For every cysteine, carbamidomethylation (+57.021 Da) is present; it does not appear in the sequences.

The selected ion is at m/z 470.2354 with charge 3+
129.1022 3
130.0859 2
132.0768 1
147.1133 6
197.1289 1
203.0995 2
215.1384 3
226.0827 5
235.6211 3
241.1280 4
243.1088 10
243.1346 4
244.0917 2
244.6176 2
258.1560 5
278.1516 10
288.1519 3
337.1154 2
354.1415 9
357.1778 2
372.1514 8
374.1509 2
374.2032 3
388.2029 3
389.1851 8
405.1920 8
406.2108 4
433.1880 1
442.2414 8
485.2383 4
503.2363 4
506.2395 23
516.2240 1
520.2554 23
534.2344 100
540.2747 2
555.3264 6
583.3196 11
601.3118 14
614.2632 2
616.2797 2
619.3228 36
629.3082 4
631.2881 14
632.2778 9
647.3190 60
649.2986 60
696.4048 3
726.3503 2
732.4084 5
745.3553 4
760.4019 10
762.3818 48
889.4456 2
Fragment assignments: 129.1022 y1-H2O+; 130.0859 y1-NH3+; 147.1133 y1+; 203.0995 b3++; 215.1384 int EL-CO; 226.0827 int EN-H2O; 241.1280 b2-NH3+; 243.1088 int NQ; 243.1346 int EL; 244.0917 int EN; 258.1560 b2+; 278.1516 y2+; 354.1415 int ENQ-H2O; 357.1778 int LEN; 372.1514 int ENQ; 374.1509 int NQM; 388.2029 y3-H2O+; 389.1851 y3-NH3+; 405.1920 b3+; 406.2108 y3+; 433.1880 int RM(+15.99)E; 485.2383 int LENQ; 506.2395 a4+; 516.2240 b4-H2O+; 520.2554 y4+; 534.2344 b4+; 583.3196 b5-CH4SO+; 619.3228 a5+; 629.3082 b5-H2O+; 631.2881 y5-H2O+; 632.2778 y5-NH3+; 647.3190 b5+; 649.2986 y5+; 696.4048 b6-CH4SO+; 732.4084 a6+; 745.3553 y6-NH3+; 760.4019 b6+; 762.3818 y6+; 889.4456 b7+
Proposed peptide: TRM(+15.99)ELLENQMK
Probability correct: 0.99
Formula: C57H101N17O20S2
Theoretical neutral mass: 1407.6850 Da
Explained intensity: 91%
Measured neutral mass: 1407.684 Da
Stretches of unproven order: T1-R2

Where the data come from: Species listed for the study: Spodoptera frugiperda and Trichoplusia ni. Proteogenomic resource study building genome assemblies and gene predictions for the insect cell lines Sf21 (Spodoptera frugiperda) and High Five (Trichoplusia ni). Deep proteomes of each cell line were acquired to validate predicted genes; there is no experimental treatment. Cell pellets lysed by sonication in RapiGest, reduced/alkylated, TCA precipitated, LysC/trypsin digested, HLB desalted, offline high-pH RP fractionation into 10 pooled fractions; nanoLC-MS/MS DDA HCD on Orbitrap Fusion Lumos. Conditions of this sample: strain: High Five; material: cells; extract: tryptic peptides, high pH reversed-phase prefractionated; method: MaxQuant Andromeda peak list, HCD FTMS. For digestion, trypsin was used. Peaks come from MaxQuant's processed lists, in which most multiply charged fragments are given as 1+.